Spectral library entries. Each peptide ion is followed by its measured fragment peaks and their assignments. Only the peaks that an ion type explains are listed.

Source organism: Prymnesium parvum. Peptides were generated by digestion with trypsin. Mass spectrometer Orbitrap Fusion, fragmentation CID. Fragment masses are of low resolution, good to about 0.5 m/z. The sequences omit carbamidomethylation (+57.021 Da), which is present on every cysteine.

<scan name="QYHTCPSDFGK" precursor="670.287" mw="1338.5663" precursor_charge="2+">
<msms>
<pt mz="351.26" height="14" ion="y3"/>
<pt mz="352.31" height="5" ion="y3 isotope"/>
<pt mz="429.25" height="5" ion="b3"/>
<pt mz="513.18" height="3" ion="b4-NH3"/>
<pt mz="524.70" height="11" ion="y9^2"/>
<pt mz="606.38" height="12" ion="y10^2"/>
<pt mz="650.40" height="7" ion="y6"/>
<pt mz="661.32" height="100" ion="p-H2O^2"/>
<pt mz="810.36" height="4" ion="y7"/>
<pt mz="911.44" height="8" ion="y8"/>
<pt mz="989.27" height="6" ion="b8"/>
<pt mz="1048.45" height="5" ion="y9"/>
</msms>
</scan>
Reliability: secure

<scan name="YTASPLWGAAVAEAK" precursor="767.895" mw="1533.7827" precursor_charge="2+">
<msms>
<pt mz="237.16" height="6" ion="a2"/>
<pt mz="247.16" height="7" ion="b2-H2O"/>
<pt mz="265.12" height="8" ion="b2"/>
<pt mz="318.15" height="10" ion="b3-H2O"/>
<pt mz="395.22" height="5" ion="a4"/>
<pt mz="405.16" height="17" ion="b4-H2O"/>
<pt mz="418.28" height="10" ion="y4"/>
<pt mz="423.22" height="23" ion="b4"/>
<pt mz="517.27" height="6" ion="y5"/>
<pt mz="556.73" height="15" ion="y11^2"/>
<pt mz="588.41" height="10" ion="y6"/>
<pt mz="600.31" height="8" ion="y12^2"/>
<pt mz="615.32" height="5" ion="b6-H2O"/>
<pt mz="633.30" height="6" ion="b6"/>
<pt mz="659.38" height="7" ion="y7"/>
<pt mz="716.43" height="49" ion="y8"/>
<pt mz="717.44" height="17" ion="y8 isotope"/>
<pt mz="758.90" height="19" ion="p-H2O^2"/>
<pt mz="801.46" height="9" ion="b7-H2O"/>
<pt mz="802.40" height="5" ion="b7-H2O isotope"/>
<pt mz="819.48" height="15" ion="b7"/>
<pt mz="820.45" height="6" ion="b7 isotope"/>
<pt mz="902.53" height="23" ion="y9"/>
<pt mz="903.52" height="11" ion="y9 isotope"/>
<pt mz="947.48" height="5" ion="b9"/>
<pt mz="1015.58" height="4" ion="y10"/>
<pt mz="1112.67" height="100" ion="y11"/>
<pt mz="1113.64" height="50" ion="y11 isotope"/>
<pt mz="1117.63" height="9" ion="b11"/>
<pt mz="1199.67" height="14" ion="y12"/>
<pt mz="1200.65" height="10" ion="y12 isotope"/>
<pt mz="1270.65" height="17" ion="y13"/>
<pt mz="1271.64" height="10" ion="y13 isotope"/>
<pt mz="1317.67" height="6" ion="b13"/>
</msms>
</scan>
Reliability: secure